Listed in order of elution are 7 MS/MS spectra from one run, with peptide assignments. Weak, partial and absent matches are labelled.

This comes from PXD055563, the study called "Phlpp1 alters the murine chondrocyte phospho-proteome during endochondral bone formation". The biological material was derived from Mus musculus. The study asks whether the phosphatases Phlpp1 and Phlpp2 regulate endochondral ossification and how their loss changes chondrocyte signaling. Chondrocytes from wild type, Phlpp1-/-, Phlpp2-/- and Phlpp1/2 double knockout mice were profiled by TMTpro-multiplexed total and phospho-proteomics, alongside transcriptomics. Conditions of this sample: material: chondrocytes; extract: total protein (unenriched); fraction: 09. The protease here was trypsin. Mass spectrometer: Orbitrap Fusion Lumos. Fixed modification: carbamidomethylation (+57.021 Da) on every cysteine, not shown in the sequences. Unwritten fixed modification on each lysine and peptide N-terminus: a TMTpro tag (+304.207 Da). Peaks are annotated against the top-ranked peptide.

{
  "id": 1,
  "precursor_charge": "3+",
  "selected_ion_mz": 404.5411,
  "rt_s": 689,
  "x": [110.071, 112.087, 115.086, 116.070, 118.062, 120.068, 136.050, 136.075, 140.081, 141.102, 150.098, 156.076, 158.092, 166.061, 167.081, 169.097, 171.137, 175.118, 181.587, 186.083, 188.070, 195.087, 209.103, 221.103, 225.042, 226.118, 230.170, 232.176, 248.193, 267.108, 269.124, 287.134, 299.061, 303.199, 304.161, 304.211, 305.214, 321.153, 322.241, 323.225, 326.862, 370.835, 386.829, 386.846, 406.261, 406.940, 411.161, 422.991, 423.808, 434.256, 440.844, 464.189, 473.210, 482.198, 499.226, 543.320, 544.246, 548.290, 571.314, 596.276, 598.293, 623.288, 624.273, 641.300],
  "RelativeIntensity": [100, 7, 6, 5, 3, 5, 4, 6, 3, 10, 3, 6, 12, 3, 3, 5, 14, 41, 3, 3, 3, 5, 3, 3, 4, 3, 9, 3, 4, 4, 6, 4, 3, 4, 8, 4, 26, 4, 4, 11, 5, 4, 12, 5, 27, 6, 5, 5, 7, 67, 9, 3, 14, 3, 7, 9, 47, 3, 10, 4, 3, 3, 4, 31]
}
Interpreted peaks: no assignments
Match: none found
Observed mass: 1210.601 Da

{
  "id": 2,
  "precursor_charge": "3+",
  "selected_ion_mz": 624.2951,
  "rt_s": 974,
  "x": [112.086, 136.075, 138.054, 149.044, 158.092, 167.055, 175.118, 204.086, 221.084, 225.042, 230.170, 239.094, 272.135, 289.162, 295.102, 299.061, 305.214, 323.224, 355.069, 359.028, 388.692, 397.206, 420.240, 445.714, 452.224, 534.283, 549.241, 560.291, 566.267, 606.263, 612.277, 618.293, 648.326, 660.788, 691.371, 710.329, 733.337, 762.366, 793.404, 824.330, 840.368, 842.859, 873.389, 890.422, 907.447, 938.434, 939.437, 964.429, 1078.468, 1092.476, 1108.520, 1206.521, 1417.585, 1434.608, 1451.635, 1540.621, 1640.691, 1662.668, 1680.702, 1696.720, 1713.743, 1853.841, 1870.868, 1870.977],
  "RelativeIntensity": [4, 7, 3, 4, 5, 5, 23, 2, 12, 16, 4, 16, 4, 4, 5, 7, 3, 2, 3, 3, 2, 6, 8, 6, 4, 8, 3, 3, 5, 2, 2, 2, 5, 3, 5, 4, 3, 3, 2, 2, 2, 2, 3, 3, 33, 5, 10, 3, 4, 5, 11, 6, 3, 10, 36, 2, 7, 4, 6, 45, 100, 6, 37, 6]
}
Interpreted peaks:
- 112.09: Imm-R-NH3
- 158.09: y1-NH3
- 175.12: y1
- 305.21: intact tag
- 618.29: p-H2O^3
- 762.37: y7
- 793.40: b5
- 1078.47: y10
- 1092.48: b8-NH3
- 1206.52: y11
- 1696.72: b14
Match: SGSEQSDNESVQSGR
Confidence in the match: 40%
Observed mass: 1869.863 Da

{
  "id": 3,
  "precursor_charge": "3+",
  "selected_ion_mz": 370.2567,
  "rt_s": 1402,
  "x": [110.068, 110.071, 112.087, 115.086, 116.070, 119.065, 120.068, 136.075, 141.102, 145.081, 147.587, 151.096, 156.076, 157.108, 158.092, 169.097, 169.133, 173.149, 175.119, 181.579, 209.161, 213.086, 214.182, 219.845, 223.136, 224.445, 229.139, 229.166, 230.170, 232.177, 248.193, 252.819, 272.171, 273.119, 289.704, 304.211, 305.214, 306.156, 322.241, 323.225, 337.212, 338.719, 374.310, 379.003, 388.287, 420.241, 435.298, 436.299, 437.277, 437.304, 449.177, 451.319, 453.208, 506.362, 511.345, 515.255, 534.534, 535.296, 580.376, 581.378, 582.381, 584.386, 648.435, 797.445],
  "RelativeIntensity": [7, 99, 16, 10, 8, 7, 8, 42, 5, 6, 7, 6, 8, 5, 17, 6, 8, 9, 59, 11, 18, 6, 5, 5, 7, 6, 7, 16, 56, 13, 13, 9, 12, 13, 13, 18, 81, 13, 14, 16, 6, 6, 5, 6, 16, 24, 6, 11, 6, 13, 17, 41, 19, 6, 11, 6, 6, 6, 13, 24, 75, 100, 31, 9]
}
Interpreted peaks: no assignments
Match: no peptide assigned
Observed mass: 1107.748 Da

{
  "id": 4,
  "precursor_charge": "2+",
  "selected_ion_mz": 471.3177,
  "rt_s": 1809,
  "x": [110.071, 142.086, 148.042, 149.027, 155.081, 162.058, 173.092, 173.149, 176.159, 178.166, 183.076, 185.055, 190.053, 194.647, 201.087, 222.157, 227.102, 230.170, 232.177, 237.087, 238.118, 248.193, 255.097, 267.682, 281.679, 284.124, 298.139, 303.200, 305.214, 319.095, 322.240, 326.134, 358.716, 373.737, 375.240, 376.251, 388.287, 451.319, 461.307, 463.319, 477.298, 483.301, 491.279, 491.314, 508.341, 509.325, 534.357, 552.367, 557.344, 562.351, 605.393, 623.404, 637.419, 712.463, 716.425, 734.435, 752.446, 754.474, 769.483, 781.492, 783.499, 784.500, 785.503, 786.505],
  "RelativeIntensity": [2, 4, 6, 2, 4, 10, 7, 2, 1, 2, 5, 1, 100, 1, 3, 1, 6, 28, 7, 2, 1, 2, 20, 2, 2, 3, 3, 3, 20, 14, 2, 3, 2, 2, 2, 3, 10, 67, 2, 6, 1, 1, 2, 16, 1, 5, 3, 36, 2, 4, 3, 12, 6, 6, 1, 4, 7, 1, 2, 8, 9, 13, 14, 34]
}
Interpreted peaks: no assignments
Match: no reliable match
Observed mass: 940.621 Da

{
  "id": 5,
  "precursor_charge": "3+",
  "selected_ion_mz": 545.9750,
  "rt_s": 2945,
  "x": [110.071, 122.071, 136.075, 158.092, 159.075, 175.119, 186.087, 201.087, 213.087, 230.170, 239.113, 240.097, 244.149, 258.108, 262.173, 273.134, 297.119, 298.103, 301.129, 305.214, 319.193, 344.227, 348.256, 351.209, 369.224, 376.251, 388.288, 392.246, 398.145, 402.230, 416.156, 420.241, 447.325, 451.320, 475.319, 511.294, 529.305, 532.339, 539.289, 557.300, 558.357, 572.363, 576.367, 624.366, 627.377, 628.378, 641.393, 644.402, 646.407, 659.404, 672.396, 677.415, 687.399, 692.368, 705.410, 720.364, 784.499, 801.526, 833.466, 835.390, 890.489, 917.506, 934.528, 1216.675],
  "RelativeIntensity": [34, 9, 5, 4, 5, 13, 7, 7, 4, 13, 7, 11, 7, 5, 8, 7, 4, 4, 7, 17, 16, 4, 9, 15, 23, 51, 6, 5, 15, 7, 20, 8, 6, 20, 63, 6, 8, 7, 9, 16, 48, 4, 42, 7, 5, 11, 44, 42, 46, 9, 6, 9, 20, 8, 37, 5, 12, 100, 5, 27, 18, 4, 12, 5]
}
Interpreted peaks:
- 158.09: y1-NH3
- 175.12: y1
- 305.21: intact tag
- 369.22: y3
- 392.25: a1
- 416.16: int. WND
- 420.24: b1
- 692.37: a3
- 720.36: b3
- 784.50: y4-NH3
- 801.53: y4
- 835.39: b4
- 1216.68: y7
Match: DWNDKPPR
Confidence in the match: 65%
Observed mass: 1634.903 Da

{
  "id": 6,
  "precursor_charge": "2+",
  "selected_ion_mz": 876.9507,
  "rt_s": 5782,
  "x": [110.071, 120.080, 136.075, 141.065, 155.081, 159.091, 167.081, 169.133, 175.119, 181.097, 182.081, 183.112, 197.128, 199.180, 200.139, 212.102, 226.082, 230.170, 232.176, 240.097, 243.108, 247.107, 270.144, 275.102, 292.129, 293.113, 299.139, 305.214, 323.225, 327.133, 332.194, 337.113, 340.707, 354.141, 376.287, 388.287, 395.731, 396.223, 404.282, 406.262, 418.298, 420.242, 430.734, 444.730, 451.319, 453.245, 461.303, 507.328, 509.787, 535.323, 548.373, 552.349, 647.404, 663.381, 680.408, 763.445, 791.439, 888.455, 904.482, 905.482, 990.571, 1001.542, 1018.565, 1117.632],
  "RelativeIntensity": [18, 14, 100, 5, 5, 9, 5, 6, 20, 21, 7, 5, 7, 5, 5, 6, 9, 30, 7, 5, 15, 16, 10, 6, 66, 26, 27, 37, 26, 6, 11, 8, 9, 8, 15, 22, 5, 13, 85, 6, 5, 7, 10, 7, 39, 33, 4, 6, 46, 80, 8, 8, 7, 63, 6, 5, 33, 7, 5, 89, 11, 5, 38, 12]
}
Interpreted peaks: no assignments
Match: no reliable match
Observed mass: 1751.887 Da

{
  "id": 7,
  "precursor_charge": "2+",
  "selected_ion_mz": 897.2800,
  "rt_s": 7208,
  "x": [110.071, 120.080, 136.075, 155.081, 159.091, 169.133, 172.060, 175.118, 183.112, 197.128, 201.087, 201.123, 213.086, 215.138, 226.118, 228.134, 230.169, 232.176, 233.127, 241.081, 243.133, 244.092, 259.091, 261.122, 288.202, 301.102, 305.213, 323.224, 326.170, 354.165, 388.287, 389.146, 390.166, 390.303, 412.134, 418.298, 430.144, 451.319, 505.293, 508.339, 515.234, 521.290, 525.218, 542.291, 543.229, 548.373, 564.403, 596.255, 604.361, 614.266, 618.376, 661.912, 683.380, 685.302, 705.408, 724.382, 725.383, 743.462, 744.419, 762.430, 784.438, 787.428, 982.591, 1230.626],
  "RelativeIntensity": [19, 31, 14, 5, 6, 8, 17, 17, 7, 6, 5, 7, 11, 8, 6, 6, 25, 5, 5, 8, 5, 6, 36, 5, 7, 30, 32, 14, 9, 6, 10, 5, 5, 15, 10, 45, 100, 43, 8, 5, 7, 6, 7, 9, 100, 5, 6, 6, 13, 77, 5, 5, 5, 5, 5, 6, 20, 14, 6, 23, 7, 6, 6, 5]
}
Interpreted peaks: no assignments
Match: unknown
Observed mass: 1792.545 Da